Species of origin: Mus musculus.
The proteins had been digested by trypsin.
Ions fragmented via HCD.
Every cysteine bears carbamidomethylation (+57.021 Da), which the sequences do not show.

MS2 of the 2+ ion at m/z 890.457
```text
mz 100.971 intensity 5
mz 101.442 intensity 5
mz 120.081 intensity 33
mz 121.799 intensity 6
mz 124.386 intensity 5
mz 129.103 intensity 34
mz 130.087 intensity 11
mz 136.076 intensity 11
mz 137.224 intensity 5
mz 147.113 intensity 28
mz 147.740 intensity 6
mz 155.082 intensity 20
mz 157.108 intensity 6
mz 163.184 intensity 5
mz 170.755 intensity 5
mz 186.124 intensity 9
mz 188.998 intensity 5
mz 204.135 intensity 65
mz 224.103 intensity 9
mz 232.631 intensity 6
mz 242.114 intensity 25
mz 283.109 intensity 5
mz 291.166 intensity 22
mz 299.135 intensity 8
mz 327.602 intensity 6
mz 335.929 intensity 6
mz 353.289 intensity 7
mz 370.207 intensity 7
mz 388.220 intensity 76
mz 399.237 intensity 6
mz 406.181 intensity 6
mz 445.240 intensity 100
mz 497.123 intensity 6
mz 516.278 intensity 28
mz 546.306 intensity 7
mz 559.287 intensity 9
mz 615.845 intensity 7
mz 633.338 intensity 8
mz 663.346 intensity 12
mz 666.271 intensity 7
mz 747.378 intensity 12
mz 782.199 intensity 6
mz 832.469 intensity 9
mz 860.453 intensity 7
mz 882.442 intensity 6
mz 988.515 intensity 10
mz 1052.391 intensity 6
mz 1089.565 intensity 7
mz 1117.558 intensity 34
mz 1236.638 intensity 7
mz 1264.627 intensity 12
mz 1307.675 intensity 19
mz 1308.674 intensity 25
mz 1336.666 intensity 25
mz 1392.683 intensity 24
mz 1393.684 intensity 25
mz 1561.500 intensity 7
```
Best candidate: RELFSNLQEFAGPSGK, 0.99
Elemental formula: C79H122N22O25
Annotation: 120.081 = F immonium | 129.103 = y1-H2O | 130.087 = y1-NH3 | 147.113 = y1 | 155.082 = internal-GP | 186.124 = y2-H2O | 204.135 = y2 | 224.103 = internal-GPS-H2O | 242.114 = internal-GPS | 291.166 = y3 | 299.135 = internal-GPSG | 370.207 = y4-H2O | 388.220 = y4 | 399.237 = b3 | 445.240 = y5 | 516.278 = y6 | 546.306 = b4 | 559.287 = b9^2 | 633.338 = b5 | 663.346 = y7 | 747.378 = b6 | 832.469 = a7 | 860.453 = b7 | 988.515 = b8 | 1089.565 = a9 | 1117.558 = b9 | 1236.638 = a10 | 1264.627 = b10 | 1392.683 = b12 | 1393.684 = b12 M+1